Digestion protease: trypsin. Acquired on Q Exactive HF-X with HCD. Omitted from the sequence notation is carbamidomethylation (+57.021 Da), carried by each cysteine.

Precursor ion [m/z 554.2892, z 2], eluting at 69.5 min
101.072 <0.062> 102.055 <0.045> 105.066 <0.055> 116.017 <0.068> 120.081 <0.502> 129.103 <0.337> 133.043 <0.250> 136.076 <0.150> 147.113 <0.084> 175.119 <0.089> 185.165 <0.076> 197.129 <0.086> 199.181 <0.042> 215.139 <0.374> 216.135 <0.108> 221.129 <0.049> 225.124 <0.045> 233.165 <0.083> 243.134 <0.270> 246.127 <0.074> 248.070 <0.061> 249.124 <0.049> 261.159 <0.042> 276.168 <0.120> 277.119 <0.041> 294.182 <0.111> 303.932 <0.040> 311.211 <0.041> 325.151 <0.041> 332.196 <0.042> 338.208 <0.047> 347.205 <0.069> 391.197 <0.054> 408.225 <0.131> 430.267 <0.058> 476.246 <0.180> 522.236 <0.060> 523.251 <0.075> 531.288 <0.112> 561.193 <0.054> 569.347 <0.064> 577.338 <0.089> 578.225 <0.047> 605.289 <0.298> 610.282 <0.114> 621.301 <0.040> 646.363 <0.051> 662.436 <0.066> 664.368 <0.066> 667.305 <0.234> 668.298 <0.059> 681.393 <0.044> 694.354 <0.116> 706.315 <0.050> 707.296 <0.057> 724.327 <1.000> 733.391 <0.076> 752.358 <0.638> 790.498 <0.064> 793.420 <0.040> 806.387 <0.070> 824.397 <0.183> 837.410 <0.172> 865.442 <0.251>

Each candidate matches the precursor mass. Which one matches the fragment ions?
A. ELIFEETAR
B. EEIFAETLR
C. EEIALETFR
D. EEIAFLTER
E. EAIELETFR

The answer is A. In terms of matched b and y ions, the counts are 7 for A, 1 for B, 1 for C, 1 for D and 1 for E.

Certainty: almost certain, 99%
Peak annotations: y6 at 752.358; imm. F at 120.081; a2 at 215.139; y5 at 605.289; b2 at 243.134; y7 at 865.442; y4 at 476.246; y1 at 175.119; y3 at 347.205; b3-H2O at 338.208; b2-H2O at 225.124; a1 at 102.055
Probably co-isolated: SKLTFSCLGGSDNFK/3 at m/z 554.27, with y1 at 147.113; b2 at 216.135; y2 at 294.182; y3 at 408.225; b4 at 430.267; y4 at 523.251; b5 at 577.338; y5 at 610.282; b6 at 664.368; y6 at 667.305; y7 at 724.327; b7 at 824.397; y8 at 837.410